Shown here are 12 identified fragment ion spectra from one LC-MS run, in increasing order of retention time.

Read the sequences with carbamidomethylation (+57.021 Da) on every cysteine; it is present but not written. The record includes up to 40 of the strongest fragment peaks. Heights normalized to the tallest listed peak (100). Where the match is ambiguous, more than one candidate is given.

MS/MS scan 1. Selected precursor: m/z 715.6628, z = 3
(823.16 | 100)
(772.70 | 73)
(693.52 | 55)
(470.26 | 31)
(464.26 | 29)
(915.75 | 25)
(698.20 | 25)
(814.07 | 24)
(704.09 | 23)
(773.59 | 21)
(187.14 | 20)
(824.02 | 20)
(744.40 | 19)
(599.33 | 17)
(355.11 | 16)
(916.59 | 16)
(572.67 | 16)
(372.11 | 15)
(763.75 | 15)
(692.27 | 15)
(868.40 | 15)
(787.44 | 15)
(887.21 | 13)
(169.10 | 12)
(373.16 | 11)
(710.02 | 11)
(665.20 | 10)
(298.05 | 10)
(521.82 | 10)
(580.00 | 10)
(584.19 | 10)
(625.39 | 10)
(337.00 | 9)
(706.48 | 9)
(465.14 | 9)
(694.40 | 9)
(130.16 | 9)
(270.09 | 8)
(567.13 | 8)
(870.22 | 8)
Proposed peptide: EGEGQTGTGGQTDTREAPPEK
Estimated confidence: 0.99
Other candidates: none close
Chemical formula: C85H137N27O38; Calculated mass: 2143.9618 Da
Identified fragments: 169.10 (b2-H2O), 298.05 (b3-H2O), 355.11 (b4-H2O or y3-H2O), 464.26 (y8 2+), 470.26 (y4), 521.82 (y9 2+), 572.67 (y10 2+), 584.19 (b6-H2O), 665.20 (y12 2+), 693.52 (y13 2+), 710.02 (parent-H2O 3+), 772.70 (y15 2+), 814.07 (y16-H2O 2+), 823.16 (y16 2+), 887.21 (y17 2+ or b18 2+), 915.75 (y18 2+)

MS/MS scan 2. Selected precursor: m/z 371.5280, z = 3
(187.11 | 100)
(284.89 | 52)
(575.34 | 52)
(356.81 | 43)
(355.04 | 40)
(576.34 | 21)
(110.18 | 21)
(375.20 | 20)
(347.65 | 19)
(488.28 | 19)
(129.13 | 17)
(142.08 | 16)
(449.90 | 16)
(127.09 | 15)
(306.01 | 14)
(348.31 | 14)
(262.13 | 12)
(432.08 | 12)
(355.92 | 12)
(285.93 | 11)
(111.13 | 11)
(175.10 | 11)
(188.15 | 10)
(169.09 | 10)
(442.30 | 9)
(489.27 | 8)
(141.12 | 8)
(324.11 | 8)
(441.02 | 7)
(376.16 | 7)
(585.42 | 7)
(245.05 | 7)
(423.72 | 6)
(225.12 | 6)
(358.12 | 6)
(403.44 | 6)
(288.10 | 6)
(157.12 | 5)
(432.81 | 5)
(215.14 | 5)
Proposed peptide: DVGEHSIISR
Estimated confidence: 0.99
Other candidates: none close
Chemical formula: C46H77N15O17; Calculated mass: 1111.5622 Da
Identified fragments: 110.18 (imm H), 157.12 (y1-H2O), 175.10 (y1), 187.11 (a2), 215.14 (b2), 262.13 (y2), 288.10 (y5 2+), 347.65 (y6-H2O 2+), 356.81 (y6 2+), 358.12 (y3-NH3), 375.20 (y3), 376.16 (y3 iso1), 449.90 (y8 2+), 488.28 (y4), 489.27 (y4 iso1), 575.34 (y5), 576.34 (y5 iso1)

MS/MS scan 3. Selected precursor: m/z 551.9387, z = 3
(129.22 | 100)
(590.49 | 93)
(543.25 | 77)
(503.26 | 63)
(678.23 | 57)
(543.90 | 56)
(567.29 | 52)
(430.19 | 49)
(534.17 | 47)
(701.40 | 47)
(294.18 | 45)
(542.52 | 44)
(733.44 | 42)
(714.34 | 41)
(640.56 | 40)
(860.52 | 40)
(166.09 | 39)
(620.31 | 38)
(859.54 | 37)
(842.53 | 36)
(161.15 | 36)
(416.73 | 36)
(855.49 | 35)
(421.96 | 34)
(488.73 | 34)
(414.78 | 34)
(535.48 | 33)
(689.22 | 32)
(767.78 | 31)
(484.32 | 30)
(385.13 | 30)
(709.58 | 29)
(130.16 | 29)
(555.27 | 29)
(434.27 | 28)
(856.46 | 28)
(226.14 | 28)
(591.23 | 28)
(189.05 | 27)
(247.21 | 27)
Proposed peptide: TSDELKSVVQTGDM[Oxidation]K
Estimated confidence: 0.90
Other candidates: none close
Chemical formula: C67H116N18O28S; Calculated mass: 1652.7927 Da; Species: Methylorubrum extorquens
Identified fragments: 129.22 (y1-H2O), 161.15 (a2), 189.05 (b2), 294.18 (y2), 555.27 (y10 2+), 567.29 (y5), 733.44 (y13 2+), 860.52 (b8)

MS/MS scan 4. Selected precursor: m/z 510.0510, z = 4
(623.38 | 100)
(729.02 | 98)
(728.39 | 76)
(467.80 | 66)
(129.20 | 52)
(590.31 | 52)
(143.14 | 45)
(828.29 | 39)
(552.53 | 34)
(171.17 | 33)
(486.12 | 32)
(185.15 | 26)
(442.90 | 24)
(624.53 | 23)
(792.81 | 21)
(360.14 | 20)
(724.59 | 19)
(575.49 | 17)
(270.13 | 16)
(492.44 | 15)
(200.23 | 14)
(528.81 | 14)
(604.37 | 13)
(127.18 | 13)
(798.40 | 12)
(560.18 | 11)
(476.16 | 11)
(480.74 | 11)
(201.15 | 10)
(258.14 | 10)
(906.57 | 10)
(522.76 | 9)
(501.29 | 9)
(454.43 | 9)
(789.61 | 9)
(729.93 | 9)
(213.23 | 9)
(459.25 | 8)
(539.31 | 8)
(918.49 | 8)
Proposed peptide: AVVLAKPGRIDLSLEDKGR
Estimated confidence: 0.90
Other candidates: none close
Chemical formula: C89H157N27O27; Calculated mass: 2036.1742 Da
Identified fragments: 143.14 (a2), 171.17 (b2), 270.13 (b3), 360.14 (y3), 454.43 (b5), 459.25 (y8 2+), 486.12 (y13 3+), 528.81 (y14 3+), 590.31 (y16 3+), 604.37 (y5), 623.38 (y17 3+), 728.39 (y13 2+), 792.81 (y14 2+), 828.29 (y15 2+)

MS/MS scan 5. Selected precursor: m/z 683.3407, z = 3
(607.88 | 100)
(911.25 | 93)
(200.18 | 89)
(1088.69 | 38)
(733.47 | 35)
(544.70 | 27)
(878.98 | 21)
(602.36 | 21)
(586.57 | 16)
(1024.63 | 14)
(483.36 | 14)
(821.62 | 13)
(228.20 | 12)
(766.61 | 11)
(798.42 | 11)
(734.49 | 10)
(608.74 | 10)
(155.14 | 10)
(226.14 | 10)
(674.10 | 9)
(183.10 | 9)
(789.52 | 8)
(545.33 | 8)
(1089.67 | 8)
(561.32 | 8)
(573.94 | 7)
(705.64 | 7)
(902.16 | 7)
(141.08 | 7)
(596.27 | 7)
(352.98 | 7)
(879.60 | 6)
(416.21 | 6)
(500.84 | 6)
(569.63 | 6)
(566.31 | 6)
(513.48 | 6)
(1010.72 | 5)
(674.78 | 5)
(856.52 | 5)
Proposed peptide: NIPQEQIHPAVM[Oxidation]IECPR
Estimated confidence: 0.90
Other candidates: none close
Chemical formula: C87H142N26O27S2; Calculated mass: 2046.9979 Da; Species: Methylorubrum extorquens
Identified fragments: 200.18 (a2), 228.20 (b2), 544.70 (y9 2+), 561.32 (y4), 607.88 (y15 3+), 674.10 (y5), 733.47 (y12 2+), 789.52 (y13-H2O 2+), 798.42 (y13 2+), 821.62 (y6), 902.16 (y15-H2O 2+), 911.25 (y15 2+), 1088.69 (y9), 1089.67 (y9 iso1)

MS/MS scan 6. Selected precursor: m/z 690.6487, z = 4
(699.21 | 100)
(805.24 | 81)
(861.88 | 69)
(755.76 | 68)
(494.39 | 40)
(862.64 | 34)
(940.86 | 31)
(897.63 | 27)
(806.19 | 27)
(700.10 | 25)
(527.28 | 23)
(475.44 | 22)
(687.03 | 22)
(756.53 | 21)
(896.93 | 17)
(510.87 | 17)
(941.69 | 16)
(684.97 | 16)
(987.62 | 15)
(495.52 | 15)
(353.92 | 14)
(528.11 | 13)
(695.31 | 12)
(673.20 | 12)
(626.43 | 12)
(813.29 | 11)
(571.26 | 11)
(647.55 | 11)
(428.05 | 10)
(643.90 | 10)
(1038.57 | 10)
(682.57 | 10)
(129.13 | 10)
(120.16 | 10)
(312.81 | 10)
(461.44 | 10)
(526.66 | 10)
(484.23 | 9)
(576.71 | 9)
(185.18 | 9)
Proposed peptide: GRVDVPAGQSALVLPQRPYLPLGSLR
Estimated confidence: 0.90
Other candidates: none close
Chemical formula: C124H207N37O34; Calculated mass: 2758.5606 Da
Identified fragments: 312.81 (b6 2+), 428.05 (b4), 484.23 (b10 2+), 527.28 (b5), 682.57 (b14 2+), 695.31 (b7), 699.21 (y12 2+), 755.76 (y13 2+), 805.24 (y14 2+), 861.88 (y15 2+), 896.93 (y16 2+), 940.86 (y17 2+), 1038.57 (b11)

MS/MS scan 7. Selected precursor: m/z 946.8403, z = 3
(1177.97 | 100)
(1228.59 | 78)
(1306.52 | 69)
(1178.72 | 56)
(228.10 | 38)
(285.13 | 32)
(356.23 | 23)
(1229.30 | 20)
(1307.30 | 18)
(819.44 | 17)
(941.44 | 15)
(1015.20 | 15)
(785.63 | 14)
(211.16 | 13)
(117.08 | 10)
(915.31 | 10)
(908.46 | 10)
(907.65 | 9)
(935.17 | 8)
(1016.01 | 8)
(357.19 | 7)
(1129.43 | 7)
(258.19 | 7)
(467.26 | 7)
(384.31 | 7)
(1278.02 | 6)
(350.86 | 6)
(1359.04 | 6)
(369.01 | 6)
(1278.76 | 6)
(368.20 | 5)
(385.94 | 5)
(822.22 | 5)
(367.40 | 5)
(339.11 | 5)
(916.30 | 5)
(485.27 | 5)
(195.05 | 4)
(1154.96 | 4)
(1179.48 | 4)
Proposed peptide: VQGVTPDIAESVGLDRPTGVLVASMQAK
Estimated confidence: 0.90
Other candidates: none close
Chemical formula: C122H208N34O41S; Calculated mass: 2837.4957 Da
Identified fragments: 211.16 (b2-NH3), 228.10 (b2), 285.13 (b3), 356.23 (a4), 384.31 (b4), 467.26 (b5-H2O), 485.27 (b5), 785.63 (y23 3+), 819.44 (b16 2+ or y24 3+), 822.22 (y16 2+), 915.31 (y18 2+), 1015.20 (y20 2+), 1177.97 (y23 2+), 1178.72 (b12-H2O), 1228.59 (y24 2+), 1278.02 (y25 2+), 1306.52 (y26 2+)

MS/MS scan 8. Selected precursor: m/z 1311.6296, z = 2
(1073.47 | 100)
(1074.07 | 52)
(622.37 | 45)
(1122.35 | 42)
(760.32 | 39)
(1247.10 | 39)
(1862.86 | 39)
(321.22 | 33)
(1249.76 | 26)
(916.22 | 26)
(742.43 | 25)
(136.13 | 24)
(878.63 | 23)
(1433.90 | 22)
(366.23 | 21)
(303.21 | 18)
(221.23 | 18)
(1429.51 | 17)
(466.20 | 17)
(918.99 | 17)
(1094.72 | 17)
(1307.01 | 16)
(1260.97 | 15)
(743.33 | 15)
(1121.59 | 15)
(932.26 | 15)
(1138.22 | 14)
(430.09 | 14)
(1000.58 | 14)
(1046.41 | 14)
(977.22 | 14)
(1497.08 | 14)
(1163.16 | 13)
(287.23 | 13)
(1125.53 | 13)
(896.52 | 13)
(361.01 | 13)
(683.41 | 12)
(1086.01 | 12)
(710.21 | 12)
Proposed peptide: GAGYQPGEPNFAAIQGWNAAGVYQR
Estimated confidence: 0.90
Other candidates: none close
Chemical formula: C118H168N34O35; Calculated mass: 2621.2411 Da
Identified fragments: 136.13 (imm Y), 303.21 (y2), 321.22 (a4), 466.20 (y3), 622.37 (y5), 742.43 (b8-H2O), 760.32 (b8), 878.63 (y8), 932.26 (y17 2+), 1046.41 (y9-H2O), 1073.47 (y20 2+), 1121.59 (y10), 1249.76 (y11), 1433.90 (y13), 1862.86 (y17)

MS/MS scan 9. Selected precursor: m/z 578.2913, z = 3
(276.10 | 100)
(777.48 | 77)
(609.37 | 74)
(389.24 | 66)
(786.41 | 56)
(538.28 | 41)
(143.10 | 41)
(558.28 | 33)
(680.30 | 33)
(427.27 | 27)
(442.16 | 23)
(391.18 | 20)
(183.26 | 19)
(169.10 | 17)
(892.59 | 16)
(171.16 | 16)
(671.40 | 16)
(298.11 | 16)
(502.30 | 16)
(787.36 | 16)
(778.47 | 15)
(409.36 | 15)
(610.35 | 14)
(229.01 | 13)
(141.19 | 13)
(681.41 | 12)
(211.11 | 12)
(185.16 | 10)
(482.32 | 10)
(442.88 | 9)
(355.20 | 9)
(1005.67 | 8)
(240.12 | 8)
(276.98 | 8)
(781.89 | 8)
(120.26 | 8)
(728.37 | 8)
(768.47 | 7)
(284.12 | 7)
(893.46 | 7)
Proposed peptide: AVPLSEMIDPAAFDTR
Estimated confidence: 0.99
Other candidates: none close
Chemical formula: C76H121N19O25S; Calculated mass: 1731.8502 Da; Species: Methylorubrum extorquens
Identified fragments: 120.26 (imm F), 143.10 (a2), 171.16 (b2), 240.12 (a3), 276.10 (y2), 389.24 (y7 2+), 391.18 (y3), 538.28 (y4), 609.37 (y5), 610.35 (y5 iso1), 680.30 (y6), 681.41 (y6 iso1), 728.37 (b7), 777.48 (y7), 778.47 (y7 iso1), 781.89 (y14 2+), 892.59 (y8), 893.46 (y8 iso1), 1005.67 (y9)

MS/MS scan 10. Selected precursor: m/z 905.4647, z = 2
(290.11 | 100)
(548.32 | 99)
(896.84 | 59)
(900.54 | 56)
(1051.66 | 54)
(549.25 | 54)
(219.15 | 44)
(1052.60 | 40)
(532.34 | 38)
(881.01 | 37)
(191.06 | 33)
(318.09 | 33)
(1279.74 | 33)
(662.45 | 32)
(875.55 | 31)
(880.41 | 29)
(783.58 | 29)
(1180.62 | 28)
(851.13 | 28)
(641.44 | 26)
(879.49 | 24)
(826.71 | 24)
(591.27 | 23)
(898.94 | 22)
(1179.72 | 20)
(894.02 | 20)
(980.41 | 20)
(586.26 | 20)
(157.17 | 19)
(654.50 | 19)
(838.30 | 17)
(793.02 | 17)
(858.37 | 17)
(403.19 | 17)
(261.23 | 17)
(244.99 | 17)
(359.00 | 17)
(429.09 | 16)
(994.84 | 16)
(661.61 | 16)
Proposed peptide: AFALEVQGDSMLPLYR
Estimated confidence: 0.99
Other candidates: none close
Chemical formula: C82H128N20O24S; Calculated mass: 1808.9131 Da; Species: Methylorubrum extorquens
Identified fragments: 157.17 (y1-H2O), 191.06 (a2), 219.15 (b2), 290.11 (b3), 403.19 (b4), 532.34 (b5), 548.32 (y4), 661.61 (y5), 879.49 (y7), 896.84 (parent-H2O 2+), 1051.66 (y9), 1052.60 (y9 iso1), 1179.72 (y10)

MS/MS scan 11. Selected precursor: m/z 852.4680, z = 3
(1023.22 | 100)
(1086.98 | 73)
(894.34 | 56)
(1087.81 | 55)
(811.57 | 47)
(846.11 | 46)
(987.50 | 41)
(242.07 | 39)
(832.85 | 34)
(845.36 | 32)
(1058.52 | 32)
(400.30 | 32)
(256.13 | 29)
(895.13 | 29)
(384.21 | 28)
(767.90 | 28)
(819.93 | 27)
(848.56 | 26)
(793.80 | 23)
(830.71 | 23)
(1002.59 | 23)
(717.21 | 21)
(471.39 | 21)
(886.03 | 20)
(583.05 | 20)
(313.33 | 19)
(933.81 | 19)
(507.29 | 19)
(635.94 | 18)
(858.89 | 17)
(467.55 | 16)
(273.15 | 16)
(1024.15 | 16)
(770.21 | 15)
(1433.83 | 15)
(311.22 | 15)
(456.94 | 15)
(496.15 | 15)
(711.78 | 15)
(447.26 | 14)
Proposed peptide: AAIQGAASVAGLLVTTEAM[Oxidation]IAEAPRK
Estimated confidence: 0.90
Other candidates: none close
Chemical formula: C110H191N31O36S; Calculated mass: 2554.3789 Da; Species: Methylorubrum extorquens
Identified fragments: 256.13 (b3), 384.21 (b4), 400.30 (y3), 471.39 (y4), 717.21 (y13 2+), 858.89 (y16 2+), 894.34 (y17 2+), 987.50 (y19 2+), 1002.59 (y9), 1058.52 (y21 2+), 1086.98 (y22 2+)

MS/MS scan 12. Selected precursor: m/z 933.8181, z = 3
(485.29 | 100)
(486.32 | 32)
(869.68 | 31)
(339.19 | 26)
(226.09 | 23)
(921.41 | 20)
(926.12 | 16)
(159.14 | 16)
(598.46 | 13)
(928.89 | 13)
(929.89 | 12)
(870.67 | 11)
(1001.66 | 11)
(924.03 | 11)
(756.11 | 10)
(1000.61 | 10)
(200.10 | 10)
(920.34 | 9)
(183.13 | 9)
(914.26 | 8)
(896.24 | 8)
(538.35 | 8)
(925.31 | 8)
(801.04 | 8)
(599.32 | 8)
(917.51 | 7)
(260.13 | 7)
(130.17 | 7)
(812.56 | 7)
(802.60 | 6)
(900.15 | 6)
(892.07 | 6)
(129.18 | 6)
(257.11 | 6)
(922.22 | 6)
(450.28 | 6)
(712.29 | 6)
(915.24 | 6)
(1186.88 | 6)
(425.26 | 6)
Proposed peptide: AQPQLSQAMLTGMQQWMGTLLPQLK
Estimated confidence: 0.90
Other candidates: none close
Chemical formula: C123H203N33O35S3; Calculated mass: 2798.4281 Da
Identified fragments: 129.18 (y1-H2O), 130.17 (y1-NH3), 159.14 (imm W), 183.13 (b2-NH3), 200.10 (b2), 260.13 (y2), 425.26 (b4), 485.29 (y4), 486.32 (y4 iso1), 538.35 (b5), 598.46 (y5), 812.56 (y7), 869.68 (y8), 870.67 (y8 iso1), 914.26 (y16-H2O 2+), 1000.61 (y9), 1186.88 (y10)

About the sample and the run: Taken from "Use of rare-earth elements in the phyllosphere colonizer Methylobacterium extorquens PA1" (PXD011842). The sample comes from Methylorubrum extorquens PA1. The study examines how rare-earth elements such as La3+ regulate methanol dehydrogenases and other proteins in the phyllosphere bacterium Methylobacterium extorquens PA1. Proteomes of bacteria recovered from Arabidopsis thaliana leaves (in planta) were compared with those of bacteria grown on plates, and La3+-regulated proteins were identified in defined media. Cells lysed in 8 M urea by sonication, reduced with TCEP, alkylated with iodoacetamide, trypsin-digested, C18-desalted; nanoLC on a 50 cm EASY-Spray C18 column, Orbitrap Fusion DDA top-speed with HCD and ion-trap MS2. The digest was prepared with trypsin. Instrument: Orbitrap Fusion; fragmentation: HCD. Fragments were measured at unit resolution, so match them within 0.5 m/z.